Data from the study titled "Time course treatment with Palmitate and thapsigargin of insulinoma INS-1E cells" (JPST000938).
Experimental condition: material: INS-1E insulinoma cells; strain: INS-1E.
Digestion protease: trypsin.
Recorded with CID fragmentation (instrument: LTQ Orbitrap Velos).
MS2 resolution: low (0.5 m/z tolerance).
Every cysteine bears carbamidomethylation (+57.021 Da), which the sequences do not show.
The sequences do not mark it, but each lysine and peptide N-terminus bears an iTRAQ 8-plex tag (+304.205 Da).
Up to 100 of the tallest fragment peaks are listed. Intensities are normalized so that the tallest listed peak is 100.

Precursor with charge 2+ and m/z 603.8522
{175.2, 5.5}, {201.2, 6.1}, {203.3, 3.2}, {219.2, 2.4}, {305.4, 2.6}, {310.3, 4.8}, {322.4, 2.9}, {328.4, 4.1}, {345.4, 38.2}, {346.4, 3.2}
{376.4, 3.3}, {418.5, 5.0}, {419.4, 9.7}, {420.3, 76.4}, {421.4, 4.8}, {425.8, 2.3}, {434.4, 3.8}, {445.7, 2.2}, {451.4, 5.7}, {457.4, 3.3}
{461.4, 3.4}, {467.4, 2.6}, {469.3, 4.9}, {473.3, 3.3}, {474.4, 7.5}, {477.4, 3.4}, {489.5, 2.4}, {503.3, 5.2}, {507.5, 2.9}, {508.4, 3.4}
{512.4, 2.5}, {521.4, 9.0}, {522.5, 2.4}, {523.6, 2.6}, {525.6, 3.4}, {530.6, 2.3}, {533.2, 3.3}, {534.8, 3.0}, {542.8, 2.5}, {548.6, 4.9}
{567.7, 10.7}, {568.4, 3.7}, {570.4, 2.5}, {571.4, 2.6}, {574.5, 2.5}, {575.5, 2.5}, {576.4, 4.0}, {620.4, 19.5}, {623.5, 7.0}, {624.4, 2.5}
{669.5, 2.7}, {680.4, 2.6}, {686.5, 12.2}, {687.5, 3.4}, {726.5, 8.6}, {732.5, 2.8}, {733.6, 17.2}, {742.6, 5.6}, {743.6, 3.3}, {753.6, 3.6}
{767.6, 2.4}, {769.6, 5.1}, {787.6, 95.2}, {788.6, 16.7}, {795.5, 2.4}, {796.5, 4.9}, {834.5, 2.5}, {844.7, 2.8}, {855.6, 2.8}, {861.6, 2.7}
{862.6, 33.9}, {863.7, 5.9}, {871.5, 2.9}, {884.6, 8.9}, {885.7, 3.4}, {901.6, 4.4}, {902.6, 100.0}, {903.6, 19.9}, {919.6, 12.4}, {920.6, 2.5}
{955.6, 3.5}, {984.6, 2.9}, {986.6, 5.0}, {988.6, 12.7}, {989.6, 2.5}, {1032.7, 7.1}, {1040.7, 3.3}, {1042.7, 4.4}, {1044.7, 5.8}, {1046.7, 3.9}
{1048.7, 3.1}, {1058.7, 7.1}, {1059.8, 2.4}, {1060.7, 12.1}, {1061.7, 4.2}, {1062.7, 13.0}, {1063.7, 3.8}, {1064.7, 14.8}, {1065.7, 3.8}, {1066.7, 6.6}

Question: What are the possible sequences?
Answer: DTVIEGLR (confident, 99%)

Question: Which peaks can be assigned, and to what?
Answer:
175.2 y1
345.4 y3
420.3 b1
421.4 b1 iso1
457.4 y4-NH3
474.4 y4
503.3 b2-H2O
521.4 b2
522.5 b2 iso1
620.4 b3
669.5 y6-NH3
686.5 y6
687.5 y6 iso1
733.6 b4
769.6 y7-H2O
787.6 y7
788.6 y7 iso1
844.7 b5-H2O
862.6 b5
863.7 b5 iso1
901.6 b6-H2O
919.6 b6
920.6 b6 iso1
1032.7 b7